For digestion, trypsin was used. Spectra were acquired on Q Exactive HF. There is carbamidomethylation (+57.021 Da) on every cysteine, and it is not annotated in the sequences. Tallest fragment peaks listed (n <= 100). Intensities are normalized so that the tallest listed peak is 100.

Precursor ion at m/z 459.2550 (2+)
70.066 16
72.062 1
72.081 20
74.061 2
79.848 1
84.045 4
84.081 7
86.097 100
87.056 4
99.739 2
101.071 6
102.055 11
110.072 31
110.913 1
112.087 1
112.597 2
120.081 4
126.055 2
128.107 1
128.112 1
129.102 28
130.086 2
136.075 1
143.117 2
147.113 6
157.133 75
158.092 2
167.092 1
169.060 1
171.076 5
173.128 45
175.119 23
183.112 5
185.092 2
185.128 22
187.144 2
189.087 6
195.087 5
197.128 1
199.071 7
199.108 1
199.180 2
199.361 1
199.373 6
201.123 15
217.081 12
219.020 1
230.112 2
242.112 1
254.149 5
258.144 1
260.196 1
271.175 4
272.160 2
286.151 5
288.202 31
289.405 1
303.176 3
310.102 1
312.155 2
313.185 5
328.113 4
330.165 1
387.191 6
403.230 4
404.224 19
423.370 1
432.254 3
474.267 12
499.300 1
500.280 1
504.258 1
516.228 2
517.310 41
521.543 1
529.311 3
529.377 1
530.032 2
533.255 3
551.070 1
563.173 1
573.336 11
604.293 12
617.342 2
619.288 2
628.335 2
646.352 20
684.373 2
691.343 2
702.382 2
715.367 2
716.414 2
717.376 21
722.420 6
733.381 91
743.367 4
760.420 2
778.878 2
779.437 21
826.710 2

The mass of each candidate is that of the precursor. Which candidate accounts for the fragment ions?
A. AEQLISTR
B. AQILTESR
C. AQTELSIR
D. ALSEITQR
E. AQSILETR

D.

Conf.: 99%
Ions assigned: 175.119 = y1 +R, 303.176 = y2 +Q, 404.224 = y3 +T, 517.310 = y4 +I, 646.352 = y5 +E, 733.381 = y6 +S, 185.128 = b2 +AL, 272.160 = b3 +S, 158.092 = y1-NH3, 286.151 = y2-NH3, 499.300 = y4-H2O, 500.280 = y4-NH3, 628.335 = y5-H2O, 715.367 = y6-H2O, 254.149 = b3-H2O, 157.133 = a2, 173.128 = int(LS-CO), 183.112 = int(LS-H2O), 201.123 = int(LS), 230.112 = int(TQ), 312.155 = int(LSE-H2O), 330.165 = int(LSE), 74.061 = T immonium, 84.045 = E-H2O immonium, 86.097 = L/I immonium, 101.071 = Q immonium, 102.055 = E immonium, 112.087 = R-NH3 immonium
Looks chimeric with: ESEVADLR [z=2] - 217.081 = b2, 288.202 = y2, 403.230 = y3, 474.267 = y4, 516.228 = b5, 573.336 = y5